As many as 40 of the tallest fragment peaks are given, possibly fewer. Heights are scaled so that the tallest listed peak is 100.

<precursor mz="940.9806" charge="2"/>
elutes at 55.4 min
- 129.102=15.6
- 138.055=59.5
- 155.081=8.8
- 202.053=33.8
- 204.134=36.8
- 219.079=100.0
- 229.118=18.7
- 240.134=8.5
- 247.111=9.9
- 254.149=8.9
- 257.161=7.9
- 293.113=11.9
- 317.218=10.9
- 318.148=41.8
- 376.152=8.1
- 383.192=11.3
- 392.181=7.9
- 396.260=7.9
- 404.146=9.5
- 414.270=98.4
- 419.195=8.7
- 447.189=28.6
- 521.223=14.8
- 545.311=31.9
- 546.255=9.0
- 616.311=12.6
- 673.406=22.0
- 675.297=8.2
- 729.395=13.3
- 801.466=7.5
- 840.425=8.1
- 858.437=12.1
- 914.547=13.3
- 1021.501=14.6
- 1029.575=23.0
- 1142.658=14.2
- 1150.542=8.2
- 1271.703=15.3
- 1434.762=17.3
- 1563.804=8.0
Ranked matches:
1) AM(+15.99)VEYEIDLQKMPLGK	0.99
Chemical formula: C83H137N19O26S2
Matched intensity: 78%
Protein match: Poly [ADP-ribose] polymerase 1 (PARP1, P09874)
Location: 685-700
Species: Homo sapiens
Order not shown by the fragments: A1-M2, G15-K16
Fragment annotation: 129.10 (y1-H2O), 155.08 (b2-CH4SO), 204.13 (y2), 219.08 (b2), 229.12 (internal VE), 247.11 (internal M(+15.99)V), 254.15 (b3-CH4SO), 257.16 (internal QK), 293.11 (internal EY), 317.22 (y3), 318.15 (b3), 376.15 (internal M(+15.99)VE), 383.19 (b4-CH4SO), 392.18 (internal VEY), 396.26 (y4-H2O), 414.27 (y4), 419.20 (a4), 447.19 (b4), 521.22 (internal VEYE), 545.31 (y5), 546.26 (b5-CH4SO), 673.41 (y6), 675.30 (b6-CH4SO), 801.47 (y7), 914.55 (y8), 1029.58 (y9), 1142.66 (y10), 1271.70 (y11), 1434.76 (y12), 1563.80 (y13)

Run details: The sample originates from Homo sapiens. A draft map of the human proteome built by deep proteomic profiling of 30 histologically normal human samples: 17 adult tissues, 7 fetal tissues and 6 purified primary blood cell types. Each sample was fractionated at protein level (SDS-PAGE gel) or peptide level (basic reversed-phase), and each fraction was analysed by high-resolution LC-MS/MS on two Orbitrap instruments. Conditions of this sample: clinical group: histologically normal; time: fetal; material: ovary; extract: basic reversed-phase peptide fractionation; method: basic reversed-phase fractionation, LTQ Orbitrap Elite; fraction: 19. The peptides come from proteins digested with trypsin. Which fragmentation method? HCD.